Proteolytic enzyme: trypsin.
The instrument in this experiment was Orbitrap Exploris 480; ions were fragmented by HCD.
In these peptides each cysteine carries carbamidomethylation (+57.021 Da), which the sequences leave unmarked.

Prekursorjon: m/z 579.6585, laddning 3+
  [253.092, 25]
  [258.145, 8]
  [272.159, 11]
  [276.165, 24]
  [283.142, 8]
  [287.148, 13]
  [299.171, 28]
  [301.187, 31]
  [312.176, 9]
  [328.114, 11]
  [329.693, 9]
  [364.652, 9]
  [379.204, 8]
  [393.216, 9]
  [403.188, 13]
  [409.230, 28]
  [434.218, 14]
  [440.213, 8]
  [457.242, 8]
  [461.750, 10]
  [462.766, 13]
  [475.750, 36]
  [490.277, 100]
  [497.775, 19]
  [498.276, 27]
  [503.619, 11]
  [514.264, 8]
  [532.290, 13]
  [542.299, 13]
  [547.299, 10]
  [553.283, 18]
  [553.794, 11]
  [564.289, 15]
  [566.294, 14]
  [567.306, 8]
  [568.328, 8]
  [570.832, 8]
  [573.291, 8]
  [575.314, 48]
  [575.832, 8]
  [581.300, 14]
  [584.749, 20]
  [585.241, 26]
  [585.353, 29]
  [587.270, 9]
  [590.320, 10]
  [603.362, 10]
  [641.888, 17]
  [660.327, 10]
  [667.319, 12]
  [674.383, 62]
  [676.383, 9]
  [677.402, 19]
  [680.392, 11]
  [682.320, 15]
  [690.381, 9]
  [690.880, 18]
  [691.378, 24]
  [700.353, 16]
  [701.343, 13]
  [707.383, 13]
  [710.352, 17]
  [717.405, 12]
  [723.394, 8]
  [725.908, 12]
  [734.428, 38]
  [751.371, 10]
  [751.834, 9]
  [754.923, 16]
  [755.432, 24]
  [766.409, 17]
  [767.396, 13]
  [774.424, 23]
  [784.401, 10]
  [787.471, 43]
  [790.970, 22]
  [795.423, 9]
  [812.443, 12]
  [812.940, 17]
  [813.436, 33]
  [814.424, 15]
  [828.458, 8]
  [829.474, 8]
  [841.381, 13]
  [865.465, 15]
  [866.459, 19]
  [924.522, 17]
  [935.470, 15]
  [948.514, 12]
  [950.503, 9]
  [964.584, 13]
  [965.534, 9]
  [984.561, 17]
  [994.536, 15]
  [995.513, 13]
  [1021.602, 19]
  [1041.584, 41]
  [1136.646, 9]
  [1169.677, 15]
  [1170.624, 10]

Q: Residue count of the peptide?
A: Its length is 15 residues.

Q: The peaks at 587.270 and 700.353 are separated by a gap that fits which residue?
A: The difference is 113.083, which corresponds to leucine or isoleucine (L/I), residue mass 113.084.

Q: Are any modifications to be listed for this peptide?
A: Negative.

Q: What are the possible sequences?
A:
#1 LDKDDLLHLVGLETR	very high, 99%

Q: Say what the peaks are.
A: 276.17 y2, 462.77 y8++, 475.75 b8++, 503.62 y13+++, 532.29 b9++, 575.31 y5, 587.27 b5, 674.38 y6, 690.88 y12++, 691.38 y12++ isotope, 700.35 b6, 754.92 y13++, 755.43 y13++ isotope, 787.47 y7, 795.42 b7-H2O, 812.44 y14++, 812.94 y14++ isotope, 813.44 b7, 924.52 y8, 950.50 b8
Likely interfering peptide: SALNALKGPLGNLPAFR/3 at m/z 580.34, with 272.16 b3, 457.24 b5, 490.28 y4, 603.36 y5, 717.41 y6, 774.42 y7, 984.56 y9, 1041.58 y10, 1136.65 b12, 1169.68 y11